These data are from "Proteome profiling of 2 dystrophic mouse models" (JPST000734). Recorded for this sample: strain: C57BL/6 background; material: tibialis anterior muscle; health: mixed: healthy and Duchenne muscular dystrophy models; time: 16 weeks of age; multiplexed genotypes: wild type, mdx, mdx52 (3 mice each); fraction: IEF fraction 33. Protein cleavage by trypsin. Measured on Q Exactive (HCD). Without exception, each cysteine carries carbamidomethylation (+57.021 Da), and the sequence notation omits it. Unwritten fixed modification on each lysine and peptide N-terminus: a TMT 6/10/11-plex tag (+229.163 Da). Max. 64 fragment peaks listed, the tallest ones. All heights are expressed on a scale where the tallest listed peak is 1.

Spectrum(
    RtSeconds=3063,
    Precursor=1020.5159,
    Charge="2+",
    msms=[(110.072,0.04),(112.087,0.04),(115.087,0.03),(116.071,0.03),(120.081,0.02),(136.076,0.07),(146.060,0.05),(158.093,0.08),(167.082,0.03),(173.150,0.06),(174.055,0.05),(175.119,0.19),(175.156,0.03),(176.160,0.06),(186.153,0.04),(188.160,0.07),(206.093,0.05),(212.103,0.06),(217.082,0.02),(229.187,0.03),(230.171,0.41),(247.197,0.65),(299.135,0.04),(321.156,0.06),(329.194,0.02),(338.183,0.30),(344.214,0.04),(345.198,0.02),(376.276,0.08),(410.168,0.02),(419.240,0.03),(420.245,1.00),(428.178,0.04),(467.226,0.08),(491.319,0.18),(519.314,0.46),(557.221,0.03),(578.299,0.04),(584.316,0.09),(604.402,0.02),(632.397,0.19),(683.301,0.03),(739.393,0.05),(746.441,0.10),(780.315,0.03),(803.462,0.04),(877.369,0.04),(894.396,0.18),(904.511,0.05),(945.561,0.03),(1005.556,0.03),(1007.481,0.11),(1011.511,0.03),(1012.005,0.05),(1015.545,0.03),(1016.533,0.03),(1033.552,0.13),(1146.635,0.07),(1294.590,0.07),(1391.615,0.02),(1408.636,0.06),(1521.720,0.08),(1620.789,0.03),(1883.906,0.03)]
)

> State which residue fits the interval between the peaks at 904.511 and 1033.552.
The step is 129.041; glutamate (E) has residue mass 129.043 and matches it.

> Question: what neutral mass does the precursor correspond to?
Neutral mass: 2039.017 Da; formula: (m/z − 1.00728) × 2.

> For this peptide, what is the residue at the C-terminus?
Arginine (R).

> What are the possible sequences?
W[Trp->Kynurenin]VLNGTELPNSEEYR, probable

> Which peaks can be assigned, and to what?
mz,ion
112.09,immonium R-NH3
136.08,immonium Y
158.09,y1-NH3
175.12,y1
212.10,int(PN)
217.08,int(SE)
230.17,cleaved tag
299.14,int(PNS)
321.16,y2-NH3
338.18,y2
420.25,b1
428.18,int(PNSE)
467.23,y3
491.32,a2
519.31,b2
557.22,int(PNSEE)
604.40,a3
632.40,b3
683.30,y5
746.44,b4
780.32,y6-NH3
803.46,b5
877.37,y7-NH3
894.40,y7
904.51,b6
1005.56,a7
1007.48,y8
1011.51,p-H2O^2
1012.01,p-NH3^2
1015.55,b7-H2O
1016.53,b7-NH3
1033.55,b7
1146.64,b8
1294.59,y11
1391.62,y12-NH3
1408.64,y12
1521.72,y13
1620.79,y14

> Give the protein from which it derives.
Titin (Ttn, A2ASS6), residues 34859 to 34873.

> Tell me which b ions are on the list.
b1, b2, b3, b4, b5, b6, b7 and b8.

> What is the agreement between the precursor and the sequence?
Error in ppm: +0.5 (calculated m/z 1020.5154).

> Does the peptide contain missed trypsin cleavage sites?
Zero.